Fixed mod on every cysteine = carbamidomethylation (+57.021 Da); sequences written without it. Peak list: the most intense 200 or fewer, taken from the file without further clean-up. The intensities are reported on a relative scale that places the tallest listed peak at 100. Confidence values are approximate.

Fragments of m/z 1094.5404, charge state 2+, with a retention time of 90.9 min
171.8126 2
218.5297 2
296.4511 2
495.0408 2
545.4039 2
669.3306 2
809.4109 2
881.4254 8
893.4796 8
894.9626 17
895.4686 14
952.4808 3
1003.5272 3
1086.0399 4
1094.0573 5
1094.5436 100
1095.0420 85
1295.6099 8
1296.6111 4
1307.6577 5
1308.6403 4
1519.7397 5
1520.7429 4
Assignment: FHDLRPDEVADLFQTTQR
Confidence: 0.90
Mods: none
Molecular formula: C96H146N28O31
Error: -2.1 ppm
Cleavages seen: 5 of 17
Source protein: Bis(5'-adenosyl)-triphosphatase (FHIT, P49789)
Residues the ladder does not order: F1-H2, L4-R5, P6-D7, E8-D11, L12-R18
Labelled peaks:
b7	881.4254
y7	893.4796
y15^2	894.9626
y15^2+i	895.4686
y16^2	952.4808
precursor-17^2	1086.0399
precursor^2	1094.5436
precursor^2+i	1095.0420
b11	1295.6099
b11+i	1296.6111
y11	1307.6577
y13	1519.7397
y13+i	1520.7429

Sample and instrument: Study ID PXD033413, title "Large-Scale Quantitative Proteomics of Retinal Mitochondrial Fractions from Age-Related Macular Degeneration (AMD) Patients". The biological source of the sample is Homo sapiens. Conditions of this sample: material: retinal pigment epithelium, organelle-enriched fraction; clinical group: early AMD (Minnesota Grading System stage 2). Enzyme: trypsin. Instrument used: Orbitrap Fusion Lumos.